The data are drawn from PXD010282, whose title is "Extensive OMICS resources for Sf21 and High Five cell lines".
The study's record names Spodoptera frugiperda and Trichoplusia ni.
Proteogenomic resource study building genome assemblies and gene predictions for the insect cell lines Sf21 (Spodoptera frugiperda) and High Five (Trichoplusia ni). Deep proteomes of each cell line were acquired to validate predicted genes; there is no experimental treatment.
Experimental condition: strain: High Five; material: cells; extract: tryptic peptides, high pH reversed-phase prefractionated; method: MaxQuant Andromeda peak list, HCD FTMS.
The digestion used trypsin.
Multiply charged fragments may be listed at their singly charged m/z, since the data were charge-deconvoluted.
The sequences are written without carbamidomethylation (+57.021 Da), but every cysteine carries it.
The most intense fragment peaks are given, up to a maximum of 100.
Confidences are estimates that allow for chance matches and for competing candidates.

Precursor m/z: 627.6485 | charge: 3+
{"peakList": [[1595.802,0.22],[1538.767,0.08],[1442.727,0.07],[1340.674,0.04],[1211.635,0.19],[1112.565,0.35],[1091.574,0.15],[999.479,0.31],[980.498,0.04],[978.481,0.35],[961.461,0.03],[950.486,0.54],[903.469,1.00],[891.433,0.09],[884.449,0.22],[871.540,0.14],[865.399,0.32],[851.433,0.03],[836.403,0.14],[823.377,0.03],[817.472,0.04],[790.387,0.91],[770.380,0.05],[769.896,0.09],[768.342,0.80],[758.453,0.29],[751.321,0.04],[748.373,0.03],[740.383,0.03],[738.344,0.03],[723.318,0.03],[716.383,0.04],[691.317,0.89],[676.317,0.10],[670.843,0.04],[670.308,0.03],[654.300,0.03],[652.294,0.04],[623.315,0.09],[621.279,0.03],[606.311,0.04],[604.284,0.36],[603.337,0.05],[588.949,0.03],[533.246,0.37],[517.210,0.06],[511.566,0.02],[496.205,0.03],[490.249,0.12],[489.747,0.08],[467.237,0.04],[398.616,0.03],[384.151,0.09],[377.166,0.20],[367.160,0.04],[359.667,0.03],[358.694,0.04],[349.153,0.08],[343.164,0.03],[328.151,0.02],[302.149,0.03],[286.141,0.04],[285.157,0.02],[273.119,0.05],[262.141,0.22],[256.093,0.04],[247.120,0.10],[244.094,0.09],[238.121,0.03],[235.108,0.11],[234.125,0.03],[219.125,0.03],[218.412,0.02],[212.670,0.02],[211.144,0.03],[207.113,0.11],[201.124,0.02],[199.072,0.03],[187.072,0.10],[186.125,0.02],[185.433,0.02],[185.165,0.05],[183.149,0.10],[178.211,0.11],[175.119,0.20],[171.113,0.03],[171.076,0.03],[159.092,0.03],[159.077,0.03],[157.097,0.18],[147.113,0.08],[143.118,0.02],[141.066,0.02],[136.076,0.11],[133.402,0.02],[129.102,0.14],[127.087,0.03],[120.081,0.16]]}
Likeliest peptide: VGEGPTEVLDGSHLLN(+0.98)DK
Confidence: 0.99
Formula: C80H129N21O31 | Calculated mass: 1879.9163 Da | Precursor error: +3.9 ppm | Share of listed intensity explained: 24% | Bond coverage: 14 of 17 | Organism: Trichoplusia ni | Observed mass: 1879.924 Da
Labelled peaks:
1112.565,y10+
999.479,y9+
884.449,y8+
1595.802,y15+
262.141,y2+
377.166,y3+
1211.635,y11+
157.097,b2+
129.102,a2+
490.249,y4+
244.094,internal GEG
891.433,y17++
769.896,y14++
147.113,y1+
1538.767,y14+
603.337,y5+
652.294,b7-H2O+
286.141,b3+
1340.674,y12+
670.843,y12++
606.311,y11++
670.308,b7+
343.164,b4+
328.151,internal PTE